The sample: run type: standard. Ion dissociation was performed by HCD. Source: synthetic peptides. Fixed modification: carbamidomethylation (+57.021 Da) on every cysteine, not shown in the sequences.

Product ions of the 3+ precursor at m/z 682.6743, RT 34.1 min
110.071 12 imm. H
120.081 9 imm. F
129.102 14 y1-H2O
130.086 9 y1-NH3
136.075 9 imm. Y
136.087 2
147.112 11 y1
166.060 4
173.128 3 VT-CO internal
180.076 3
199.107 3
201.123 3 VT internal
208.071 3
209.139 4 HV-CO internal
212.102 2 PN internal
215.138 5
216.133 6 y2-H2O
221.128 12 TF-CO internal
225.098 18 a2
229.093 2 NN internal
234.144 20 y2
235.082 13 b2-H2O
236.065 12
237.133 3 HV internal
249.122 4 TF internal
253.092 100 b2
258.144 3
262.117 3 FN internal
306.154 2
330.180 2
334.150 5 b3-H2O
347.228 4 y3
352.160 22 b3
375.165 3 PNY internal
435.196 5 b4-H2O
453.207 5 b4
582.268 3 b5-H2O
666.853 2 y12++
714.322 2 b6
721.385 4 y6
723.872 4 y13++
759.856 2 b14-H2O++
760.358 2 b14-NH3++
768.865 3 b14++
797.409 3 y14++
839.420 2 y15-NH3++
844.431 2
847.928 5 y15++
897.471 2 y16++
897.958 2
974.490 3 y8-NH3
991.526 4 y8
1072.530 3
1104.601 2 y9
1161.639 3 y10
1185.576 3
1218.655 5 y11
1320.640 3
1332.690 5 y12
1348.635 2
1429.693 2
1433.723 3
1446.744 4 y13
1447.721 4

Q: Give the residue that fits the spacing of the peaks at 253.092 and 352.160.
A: The gap comes to 99.068. The residue that fits is valine (V), residue mass 99.068.

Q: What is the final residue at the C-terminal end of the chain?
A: Lysine, symbol K.

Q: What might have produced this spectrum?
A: DHVTFNNGGLNRPNYLSK
How sure: 0.99

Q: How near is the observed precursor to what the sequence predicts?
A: m/z calculated: 682.6766. Resulting error: -3.3 ppm.

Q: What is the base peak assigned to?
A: The ion at m/z 253.092 is b2, corresponding to the first 2 residues (DH), charge 1+.

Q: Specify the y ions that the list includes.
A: y1, y2, y3, y6, y8, y9, y10, y11, y12, y13, y14, y15 and y16.

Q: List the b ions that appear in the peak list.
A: b2, b3, b4, b6 and b14.